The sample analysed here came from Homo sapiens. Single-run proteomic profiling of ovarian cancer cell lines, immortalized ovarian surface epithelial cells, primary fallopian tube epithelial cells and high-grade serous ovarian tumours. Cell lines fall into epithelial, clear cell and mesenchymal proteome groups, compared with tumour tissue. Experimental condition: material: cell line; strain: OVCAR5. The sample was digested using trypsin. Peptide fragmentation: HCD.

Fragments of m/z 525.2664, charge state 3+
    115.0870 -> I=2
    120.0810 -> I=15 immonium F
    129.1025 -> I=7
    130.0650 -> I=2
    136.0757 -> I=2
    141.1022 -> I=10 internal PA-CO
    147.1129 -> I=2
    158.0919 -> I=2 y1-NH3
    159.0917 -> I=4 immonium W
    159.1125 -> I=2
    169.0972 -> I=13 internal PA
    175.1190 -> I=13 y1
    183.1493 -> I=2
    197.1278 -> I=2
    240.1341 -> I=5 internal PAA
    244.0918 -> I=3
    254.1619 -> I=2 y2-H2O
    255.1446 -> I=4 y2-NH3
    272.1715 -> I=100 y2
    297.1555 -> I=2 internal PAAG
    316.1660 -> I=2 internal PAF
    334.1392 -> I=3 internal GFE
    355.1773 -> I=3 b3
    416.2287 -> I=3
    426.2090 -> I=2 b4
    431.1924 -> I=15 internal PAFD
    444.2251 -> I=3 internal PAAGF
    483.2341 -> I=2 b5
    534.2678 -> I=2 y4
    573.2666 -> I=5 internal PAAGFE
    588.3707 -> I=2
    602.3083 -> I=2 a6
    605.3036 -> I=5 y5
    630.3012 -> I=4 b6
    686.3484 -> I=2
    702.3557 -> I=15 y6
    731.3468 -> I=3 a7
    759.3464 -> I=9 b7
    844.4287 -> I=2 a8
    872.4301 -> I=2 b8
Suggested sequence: WPAAGFELPAFDPR
Reliability: near certain, 99%
Modifications: none
Theoretical neutral mass: 1572.7725 Da
Mass error: +3.1 ppm
From protein: Bifunctional polynucleotide phosphatase/kinase (PNKP, Q96T60)
Residues: 331-344
Residues the ladder does not order: W1-A3, F11-D12